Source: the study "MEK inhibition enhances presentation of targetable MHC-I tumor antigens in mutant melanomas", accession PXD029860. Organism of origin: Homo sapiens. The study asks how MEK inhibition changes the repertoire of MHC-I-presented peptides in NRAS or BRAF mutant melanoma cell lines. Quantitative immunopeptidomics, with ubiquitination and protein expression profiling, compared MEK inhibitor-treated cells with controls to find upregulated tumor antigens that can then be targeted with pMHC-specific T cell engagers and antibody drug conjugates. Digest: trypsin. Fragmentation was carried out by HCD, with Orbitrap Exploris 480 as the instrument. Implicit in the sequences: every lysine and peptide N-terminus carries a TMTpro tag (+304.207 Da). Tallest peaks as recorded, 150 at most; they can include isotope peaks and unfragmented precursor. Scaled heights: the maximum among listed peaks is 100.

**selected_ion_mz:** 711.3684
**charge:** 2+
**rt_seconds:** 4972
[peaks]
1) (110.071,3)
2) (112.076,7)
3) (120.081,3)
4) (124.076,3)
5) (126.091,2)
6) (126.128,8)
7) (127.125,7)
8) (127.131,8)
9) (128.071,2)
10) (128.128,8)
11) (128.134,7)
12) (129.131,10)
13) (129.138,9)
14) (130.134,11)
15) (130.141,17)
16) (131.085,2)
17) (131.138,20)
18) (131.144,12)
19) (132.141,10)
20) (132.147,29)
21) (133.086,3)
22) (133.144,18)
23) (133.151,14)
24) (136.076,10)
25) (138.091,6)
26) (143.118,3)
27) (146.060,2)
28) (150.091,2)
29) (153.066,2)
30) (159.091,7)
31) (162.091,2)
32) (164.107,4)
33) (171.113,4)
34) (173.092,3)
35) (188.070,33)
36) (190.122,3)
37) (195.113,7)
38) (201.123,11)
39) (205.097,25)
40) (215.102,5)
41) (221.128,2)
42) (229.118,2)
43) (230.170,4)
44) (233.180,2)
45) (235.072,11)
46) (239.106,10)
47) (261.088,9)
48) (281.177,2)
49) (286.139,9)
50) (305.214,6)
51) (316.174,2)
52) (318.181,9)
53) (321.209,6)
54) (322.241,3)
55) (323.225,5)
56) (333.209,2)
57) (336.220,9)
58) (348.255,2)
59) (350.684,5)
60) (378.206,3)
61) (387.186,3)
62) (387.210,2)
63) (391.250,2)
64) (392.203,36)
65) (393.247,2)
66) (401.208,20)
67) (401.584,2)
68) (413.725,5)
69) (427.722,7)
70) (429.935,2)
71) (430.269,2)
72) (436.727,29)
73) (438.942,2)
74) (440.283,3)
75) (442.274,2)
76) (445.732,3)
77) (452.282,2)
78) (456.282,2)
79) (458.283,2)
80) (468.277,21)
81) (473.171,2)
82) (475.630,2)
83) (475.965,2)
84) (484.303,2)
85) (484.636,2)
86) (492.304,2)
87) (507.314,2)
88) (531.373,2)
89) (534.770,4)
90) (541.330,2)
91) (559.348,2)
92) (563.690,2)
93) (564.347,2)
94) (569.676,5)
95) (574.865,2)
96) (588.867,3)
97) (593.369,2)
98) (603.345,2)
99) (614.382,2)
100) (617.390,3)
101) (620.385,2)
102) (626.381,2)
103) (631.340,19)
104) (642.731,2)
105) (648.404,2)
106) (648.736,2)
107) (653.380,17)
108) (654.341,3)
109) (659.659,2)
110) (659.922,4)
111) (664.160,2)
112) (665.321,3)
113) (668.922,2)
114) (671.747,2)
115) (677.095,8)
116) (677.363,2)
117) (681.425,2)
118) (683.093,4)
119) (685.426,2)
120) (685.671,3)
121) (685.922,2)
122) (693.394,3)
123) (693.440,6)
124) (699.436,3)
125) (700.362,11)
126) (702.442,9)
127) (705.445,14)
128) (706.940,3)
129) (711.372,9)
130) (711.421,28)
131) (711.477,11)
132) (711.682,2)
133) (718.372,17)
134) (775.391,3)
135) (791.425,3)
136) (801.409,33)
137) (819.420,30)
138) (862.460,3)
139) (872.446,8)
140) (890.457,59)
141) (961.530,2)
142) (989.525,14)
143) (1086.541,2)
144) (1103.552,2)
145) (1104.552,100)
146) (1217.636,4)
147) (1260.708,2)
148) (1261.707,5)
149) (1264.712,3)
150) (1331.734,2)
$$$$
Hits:
1. YYSTAVDIW - 99%
Elemental formula: C62[13C]7H97N11[15N]2O19
Monoisotopic mass: 1420.7199 Da
Mass error: +1.6 ppm
Share of listed intensity explained: 55%
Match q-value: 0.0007
Species: Homo sapiens
Specificity: one end was not made by the enzyme
Order not shown by the fragments: none
Fragment ions:
* 1104.552 = b7
* 890.457 = b5
* 801.409 = b4-18
* 819.420 = b4
* 132.147 = reporter ion
* 205.097 = y1
* 468.277 = b1
* 131.138 = reporter ion
* 631.340 = b2
* 133.144 = reporter ion
* 130.141 = reporter ion
* 718.372 = b3
* 133.151 = reporter ion
* 989.525 = b6
* 131.144 = reporter ion
* 201.123 = internal DI-28
* 130.134 = reporter ion
* 700.362 = b3-18
* 136.076 = Y immonium
* 129.131 = reporter ion
* 132.141 = reporter ion
* 129.138 = reporter ion
* 318.181 = y2
* 286.139 = internal AVD
* 127.131 = reporter ion
* 126.128 = reporter ion
* 128.128 = reporter ion
* 872.446 = b5-18
* 127.125 = reporter ion
* 128.134 = reporter ion
* 159.091 = W immonium
* 305.214 = cleaved tag
* 215.102 = internal VD
* 171.113 = internal AV
* 1217.636 = b8
* 862.460 = a5
* 387.186 = internal TAVD
* 173.092 = internal TA
* 143.118 = internal AV-28
* 791.425 = a4
* 440.283 = a1
* 229.118 = internal DI
* 961.530 = a6
* 1086.541 = b7-18
* 603.345 = a2